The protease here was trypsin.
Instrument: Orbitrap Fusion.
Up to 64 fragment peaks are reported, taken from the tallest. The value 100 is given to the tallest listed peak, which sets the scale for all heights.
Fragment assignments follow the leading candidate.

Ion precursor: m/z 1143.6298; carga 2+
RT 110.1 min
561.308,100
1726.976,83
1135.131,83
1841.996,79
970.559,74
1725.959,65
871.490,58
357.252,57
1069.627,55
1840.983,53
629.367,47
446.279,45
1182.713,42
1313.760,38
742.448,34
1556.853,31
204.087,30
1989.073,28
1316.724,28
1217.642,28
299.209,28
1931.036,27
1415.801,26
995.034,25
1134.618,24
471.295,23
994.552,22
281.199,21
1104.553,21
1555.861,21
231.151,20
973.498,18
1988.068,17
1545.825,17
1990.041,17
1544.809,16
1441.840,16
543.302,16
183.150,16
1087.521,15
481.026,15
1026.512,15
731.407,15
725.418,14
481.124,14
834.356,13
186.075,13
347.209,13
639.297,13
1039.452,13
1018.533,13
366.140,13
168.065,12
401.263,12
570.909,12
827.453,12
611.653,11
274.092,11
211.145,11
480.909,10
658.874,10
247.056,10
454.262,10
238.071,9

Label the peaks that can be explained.
y3 +PLK = 357.252, y4 +N = 471.295, y6 +GT = 629.367, y7 +L = 742.448, y8 +E = 871.490, y9 +V = 970.559, y10 +V = 1069.627, y11 +I = 1182.713, y12 +M = 1313.760, y14 +NQ = 1555.861, y16 +GL = 1725.959, y17 +N[Deamidated] = 1840.983, y18 +F = 1988.068, b3 +KAV = 299.209, b4 +F = 446.279, b5 +N[Deamidated] = 561.308, b7 +GL = 731.407, b9 +NQ = 973.498, b10 +M = 1104.553, b11 +I = 1217.642, b12 +V = 1316.724, b14 +VE = 1544.809, y4-NH3 = 454.262, y7-NH3 = 725.418, b3-H2O = 281.199, b5-H2O = 543.302, b8-H2O = 827.453, b10-NH3 = 1087.521, precursor-H2O^2+ = 1134.618, precursor-NH3^2+ = 1135.131, int. PL-CO = 183.150, int. PL = 211.145, b14 iso1 = 1545.825, y14 iso1 = 1556.853, y16 iso1 = 1726.976, y17 iso1 = 1841.996, y18 iso1 = 1989.073

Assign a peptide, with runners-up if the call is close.
KAVFN[Deamidated]GLNQMIVVELGTNPLK
Est. probability: 99%
Other candidates: n/a